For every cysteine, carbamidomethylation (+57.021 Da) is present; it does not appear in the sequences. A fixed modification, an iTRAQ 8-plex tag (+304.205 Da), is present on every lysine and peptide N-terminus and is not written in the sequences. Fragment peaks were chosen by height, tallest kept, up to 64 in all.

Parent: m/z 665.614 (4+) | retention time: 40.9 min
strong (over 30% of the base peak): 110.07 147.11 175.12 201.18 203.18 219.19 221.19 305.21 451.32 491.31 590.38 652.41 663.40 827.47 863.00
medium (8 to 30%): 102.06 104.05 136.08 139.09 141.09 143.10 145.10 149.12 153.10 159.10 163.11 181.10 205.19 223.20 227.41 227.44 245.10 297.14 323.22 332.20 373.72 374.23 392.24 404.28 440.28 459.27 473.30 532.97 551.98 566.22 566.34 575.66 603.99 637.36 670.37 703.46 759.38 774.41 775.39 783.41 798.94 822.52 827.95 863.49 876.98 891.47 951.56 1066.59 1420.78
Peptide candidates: {"SVVLMSHLGRPDGVPM[Oxidation]PDK": "confident"}
Monoisotopic mass: 2658.4447 Da
Matched intensity: 37%
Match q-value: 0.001
Peak annotations: 451.32 -> y1 | 566.34 -> y2 | 663.40 -> y3 | 332.20 -> y3²⁺ | 392.24 -> b1 | 491.31 -> b2 | 590.38 -> b3 | 703.46 -> b4 | 798.94 -> b12²⁺ | 532.97 -> b12³⁺ | 827.47 -> b13²⁺ | 551.98 -> b13³⁺ | 876.98 -> b14²⁺ | 473.30 -> b2-H2O | 104.05 -> immonium M | 110.07 -> immonium H | 305.21 -> intact tag

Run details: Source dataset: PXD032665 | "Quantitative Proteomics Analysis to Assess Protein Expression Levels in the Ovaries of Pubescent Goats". The analysed material came from Capra hircus. The sample: strain: Anhui white goat; material: ovary; itraq mix: prepubertal and pubertal ovaries. Proteins were proteolysed with trypsin. Measured on Q Exactive HF.